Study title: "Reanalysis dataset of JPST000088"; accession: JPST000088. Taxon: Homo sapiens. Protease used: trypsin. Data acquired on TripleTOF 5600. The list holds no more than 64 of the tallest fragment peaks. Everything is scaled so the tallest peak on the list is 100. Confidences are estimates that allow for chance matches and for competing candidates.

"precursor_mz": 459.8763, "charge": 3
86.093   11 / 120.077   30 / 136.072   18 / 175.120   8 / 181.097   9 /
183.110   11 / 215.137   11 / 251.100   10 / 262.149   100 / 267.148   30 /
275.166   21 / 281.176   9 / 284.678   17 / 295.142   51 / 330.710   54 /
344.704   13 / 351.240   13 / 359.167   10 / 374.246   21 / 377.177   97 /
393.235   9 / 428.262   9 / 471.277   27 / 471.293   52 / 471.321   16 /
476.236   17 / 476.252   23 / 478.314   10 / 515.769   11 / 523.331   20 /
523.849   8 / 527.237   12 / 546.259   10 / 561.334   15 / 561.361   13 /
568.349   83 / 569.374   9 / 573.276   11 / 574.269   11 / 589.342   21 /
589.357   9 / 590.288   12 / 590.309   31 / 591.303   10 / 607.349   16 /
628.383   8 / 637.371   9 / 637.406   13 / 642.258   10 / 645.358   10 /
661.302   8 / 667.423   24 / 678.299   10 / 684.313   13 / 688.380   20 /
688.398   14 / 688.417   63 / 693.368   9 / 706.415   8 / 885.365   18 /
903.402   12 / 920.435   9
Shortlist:
* FFYSDQNVDSR (confidence 99%)
Mods: none; Molecular formula: C61H84N16O21; Calculated mass: 1376.5997 Da; Share of listed intensity explained: 28%; Bond coverage: 6 of 10; Observed mass: 1376.607 Da; Order not fixed by the main ion series: Y3-Q6
Peak labels: {"175.120": "y1", "262.149": "y2", "267.148": "a2", "295.142": "b2", "359.167": "y3-H2O", "377.177": "y3", "476.252": "y4", "527.237": "b4-H2O", "590.288": "y5", "642.258": "b5-H2O"}